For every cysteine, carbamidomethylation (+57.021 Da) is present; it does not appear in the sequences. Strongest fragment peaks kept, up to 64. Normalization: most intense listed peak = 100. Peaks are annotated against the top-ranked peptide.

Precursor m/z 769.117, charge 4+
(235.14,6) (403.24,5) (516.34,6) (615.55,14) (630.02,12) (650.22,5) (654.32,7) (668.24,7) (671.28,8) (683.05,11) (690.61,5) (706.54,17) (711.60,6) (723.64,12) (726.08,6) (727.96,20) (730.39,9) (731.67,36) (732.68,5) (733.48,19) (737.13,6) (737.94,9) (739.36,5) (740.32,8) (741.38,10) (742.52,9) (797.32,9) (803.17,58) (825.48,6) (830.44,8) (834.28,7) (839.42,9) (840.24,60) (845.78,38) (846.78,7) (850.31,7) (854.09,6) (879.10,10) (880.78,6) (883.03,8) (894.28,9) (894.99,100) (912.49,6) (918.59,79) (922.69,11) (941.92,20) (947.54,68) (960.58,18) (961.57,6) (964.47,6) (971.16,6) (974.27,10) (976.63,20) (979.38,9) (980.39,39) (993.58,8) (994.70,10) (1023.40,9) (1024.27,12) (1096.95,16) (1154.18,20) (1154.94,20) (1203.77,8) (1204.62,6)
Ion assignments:
y3	403.24
y4	516.34
y7	830.44
y8	993.58
y14²⁺	840.24
y16²⁺	979.38
y17²⁺	1023.40
y18²⁺	1096.95
y18³⁺	731.67
y19²⁺	1154.18
y20²⁺	1203.77
y20³⁺	803.17
y21³⁺	845.78
y23³⁺	918.59
y24³⁺	947.54
b2	235.14
b6	668.24
b6-H2O	650.22
a7	739.36
b13²⁺ or y6-H2O	741.38
Assignment: M[+15.9949]SSAFQVDFSDYSKTLEKYANELLDR
Estimated probability: 0.99
PTMs: oxidation on M1 | Chemical formula: C135H205N33O47S | Explained intensity: 45% | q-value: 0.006 | Protein's organism: Gallus gallus

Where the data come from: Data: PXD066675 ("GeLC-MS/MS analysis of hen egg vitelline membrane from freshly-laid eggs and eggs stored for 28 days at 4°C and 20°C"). Biological source: Gallus gallus. Experimental condition: strain: Lohmann Tradition laying hens; material: egg vitelline membrane; time: 0 days (freshly laid); treatment: none (freshly laid). The peptides come from proteins digested with trypsin. The data come from LTQ Orbitrap Velos. Fragment masses are of low resolution, good to about 0.5 m/z.